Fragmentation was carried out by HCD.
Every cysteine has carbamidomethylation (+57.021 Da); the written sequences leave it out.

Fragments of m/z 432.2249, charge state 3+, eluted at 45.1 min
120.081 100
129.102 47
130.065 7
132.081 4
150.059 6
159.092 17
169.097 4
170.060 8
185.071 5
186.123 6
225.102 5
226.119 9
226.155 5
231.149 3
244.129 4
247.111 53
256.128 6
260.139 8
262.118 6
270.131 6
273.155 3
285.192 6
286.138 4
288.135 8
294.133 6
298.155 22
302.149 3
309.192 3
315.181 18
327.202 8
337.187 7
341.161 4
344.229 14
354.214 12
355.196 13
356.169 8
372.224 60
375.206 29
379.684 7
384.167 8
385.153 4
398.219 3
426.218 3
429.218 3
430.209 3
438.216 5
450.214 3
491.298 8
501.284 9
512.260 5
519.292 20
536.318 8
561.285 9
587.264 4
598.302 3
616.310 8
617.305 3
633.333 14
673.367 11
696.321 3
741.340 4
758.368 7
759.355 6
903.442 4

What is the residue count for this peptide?
Peptide length = 11 residues.

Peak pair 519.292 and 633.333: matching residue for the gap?
The peaks are 114.041 apart, matching asparagine (N) with residue mass 114.043.

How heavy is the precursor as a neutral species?
The expression (m/z − 1.00728) × 3 evaluates to 1293.653 Da.

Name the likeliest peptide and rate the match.
KGSVFNTWKPM
Posterior probability: 99%
Alternative assignments: none in contention

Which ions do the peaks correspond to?
120.081 → imm F
150.059 → y1
159.092 → imm W
169.097 → b2-NH3
186.123 → b2
226.119 → internal GSV-H2O
226.155 → internal KP
244.129 → internal GSV
247.111 → y2
256.128 → b3-NH3
260.139 → internal TW-CO
262.118 → internal FN
273.155 → b3
288.135 → internal TW
315.181 → internal WK
344.229 → a4
354.214 → b4-H2O
355.196 → b4-NH3
372.224 → b4
375.206 → y3
379.684 → y6-H2O++
426.218 → precursor-H2O+++
491.298 → a5
501.284 → b5-H2O
519.292 → b5
561.285 → y4
616.310 → b6-NH3
633.333 → b6
758.368 → y6-H2O
759.355 → y6-NH3
903.442 → b8-NH3

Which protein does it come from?
Pleckstrin (PLEK, P08567), residues 14 to 24.